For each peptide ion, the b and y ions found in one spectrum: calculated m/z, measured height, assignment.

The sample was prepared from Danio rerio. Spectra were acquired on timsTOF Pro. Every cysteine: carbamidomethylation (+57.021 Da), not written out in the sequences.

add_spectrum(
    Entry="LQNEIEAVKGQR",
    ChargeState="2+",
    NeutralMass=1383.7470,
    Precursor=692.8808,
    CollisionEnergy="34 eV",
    msms=[
    (242.150,21,"b2"),
    (303.178,17,"y2"),
    (356.193,66,"b3"),
    (360.199,87,"y3"),
    (485.235,89,"b4"),
    (488.294,100,"y4"),
    (587.362,43,"y5"),
    (598.320,15,"b5"),
    (658.399,18,"y6"),
    (727.362,4,"b6"),
    (787.442,50,"y7"),
    (798.399,10,"b7"),
    (897.468,11,"b8"),
    (900.526,95,"y8"),
    (1025.563,8,"b9"),
    (1029.569,18,"y9"),
    (1143.612,4,"y10"),
    (1271.670,13,"y11")
]
)

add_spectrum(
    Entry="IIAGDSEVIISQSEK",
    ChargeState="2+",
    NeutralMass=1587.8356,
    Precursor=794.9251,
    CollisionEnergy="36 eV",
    msms=[
    (227.175,84,"b2"),
    (298.213,96,"b3"),
    (470.261,18,"b5"),
    (491.246,88,"y4"),
    (557.293,76,"b6"),
    (578.278,100,"y5"),
    (686.336,96,"b7"),
    (691.362,62,"y6"),
    (785.404,38,"b8"),
    (804.446,86,"y7"),
    (898.488,98,"b9"),
    (903.515,88,"y8"),
    (1119.589,52,"y10"),
    (1234.616,88,"y11"),
    (1291.638,36,"y12"),
    (1362.675,46,"y13")
]
)

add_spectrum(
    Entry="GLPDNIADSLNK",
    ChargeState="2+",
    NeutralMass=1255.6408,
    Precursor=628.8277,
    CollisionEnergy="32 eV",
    msms=[
    (261.156,78,"y2"),
    (374.240,38,"y3"),
    (383.193,88,"b4"),
    (461.272,82,"y4"),
    (576.299,90,"y5"),
    (610.320,26,"b6"),
    (647.336,100,"y6"),
    (760.420,58,"y7"),
    (874.463,90,"y8"),
    (883.416,22,"b9"),
    (989.490,72,"y9"),
    (996.500,24,"b10"),
    (1086.543,94,"y10"),
    (1110.543,40,"b11")
]
)

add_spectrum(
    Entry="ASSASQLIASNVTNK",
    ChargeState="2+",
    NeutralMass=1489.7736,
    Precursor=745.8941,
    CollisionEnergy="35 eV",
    msms=[
    (246.108,26,"b3"),
    (261.156,28,"y2"),
    (317.146,12,"b4"),
    (362.203,36,"y3"),
    (404.178,16,"b5"),
    (461.272,36,"y4"),
    (532.236,53,"b6"),
    (575.315,47,"y5"),
    (645.320,100,"b7"),
    (662.347,42,"y6"),
    (733.384,93,"y7"),
    (758.404,24,"b8"),
    (829.441,19,"b9"),
    (846.468,68,"y8"),
    (916.473,17,"b10"),
    (959.552,36,"y9"),
    (1087.611,28,"y10"),
    (1129.585,8,"b12"),
    (1174.643,6,"y11")
]
)

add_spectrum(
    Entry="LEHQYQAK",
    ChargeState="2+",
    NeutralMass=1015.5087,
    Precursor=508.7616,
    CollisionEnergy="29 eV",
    msms=[
    (218.150,41,"y2"),
    (346.208,50,"y3"),
    (380.193,80,"b3"),
    (508.251,26,"b4"),
    (509.272,100,"y4"),
    (637.330,53,"y5"),
    (671.315,56,"b5"),
    (774.389,30,"y6"),
    (799.373,9,"b6"),
    (903.432,23,"y7")
]
)

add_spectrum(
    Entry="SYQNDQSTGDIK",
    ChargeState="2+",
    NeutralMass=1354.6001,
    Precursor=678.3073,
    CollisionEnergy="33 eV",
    msms=[
    (251.103,68,"b2"),
    (260.197,82,"y2"),
    (379.161,61,"b3"),
    (432.245,77,"y4"),
    (493.204,44,"b4"),
    (533.293,100,"y5"),
    (608.231,52,"b5"),
    (620.325,62,"y6"),
    (748.384,62,"y7"),
    (863.411,55,"y8"),
    (977.453,39,"y9"),
    (1096.418,30,"b10"),
    (1105.512,15,"y10")
]
)

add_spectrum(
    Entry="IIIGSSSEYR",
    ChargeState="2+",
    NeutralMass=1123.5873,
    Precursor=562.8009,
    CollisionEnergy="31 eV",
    msms=[
    (227.175,21,"b2"),
    (338.182,32,"y2"),
    (340.259,7,"b3"),
    (467.225,12,"y3"),
    (554.257,13,"y4"),
    (641.289,18,"y5"),
    (728.321,29,"y6"),
    (785.342,100,"y7"),
    (787.420,6,"b8"),
    (898.427,63,"y8"),
    (950.483,10,"b9"),
    (1011.511,19,"y9")
]
)